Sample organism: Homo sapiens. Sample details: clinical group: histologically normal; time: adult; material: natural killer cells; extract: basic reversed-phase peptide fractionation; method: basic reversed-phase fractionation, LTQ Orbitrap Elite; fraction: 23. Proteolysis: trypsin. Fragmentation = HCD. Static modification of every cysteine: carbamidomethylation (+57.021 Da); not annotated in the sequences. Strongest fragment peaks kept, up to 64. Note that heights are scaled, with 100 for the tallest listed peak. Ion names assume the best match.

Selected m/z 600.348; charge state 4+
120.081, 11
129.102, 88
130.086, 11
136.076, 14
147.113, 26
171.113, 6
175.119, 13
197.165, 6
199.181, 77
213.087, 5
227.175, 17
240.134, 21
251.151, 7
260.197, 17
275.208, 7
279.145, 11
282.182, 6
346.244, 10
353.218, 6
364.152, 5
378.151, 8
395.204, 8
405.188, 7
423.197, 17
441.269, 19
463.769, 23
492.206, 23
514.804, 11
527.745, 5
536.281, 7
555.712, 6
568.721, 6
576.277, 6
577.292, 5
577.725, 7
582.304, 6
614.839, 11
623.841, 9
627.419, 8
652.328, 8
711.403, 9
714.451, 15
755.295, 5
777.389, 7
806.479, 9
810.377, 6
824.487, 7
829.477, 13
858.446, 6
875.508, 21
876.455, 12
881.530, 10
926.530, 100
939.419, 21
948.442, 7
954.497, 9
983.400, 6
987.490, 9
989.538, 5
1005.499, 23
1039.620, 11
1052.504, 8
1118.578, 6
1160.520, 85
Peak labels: {"y1-H2O": 129.102, "y1-NH3": 130.086, "y1": 147.113, "a2": 199.181, "b2": 227.175, "y2": 275.208, "int(PAL)": 282.182, "y3": 346.244, "int(PALA)": 353.218, "int(EGVH)": 423.197, "y9++": 463.769, "y6": 627.419, "y7": 714.451, "y8": 829.477, "y17++": 875.508, "y9": 926.530, "y10": 1039.620}
Peptide candidates:
1) LIEGVHPGSLVEKLPDSPALAKK, 90%
Modified residues: none
Elemental formula: C109H184N28O32
Intensity explained: 47%
Bond coverage: 10 of 22
Protein match: Stromal interaction molecule 1 (STIM1, Q13586)
Neutral mass: 2397.363 Da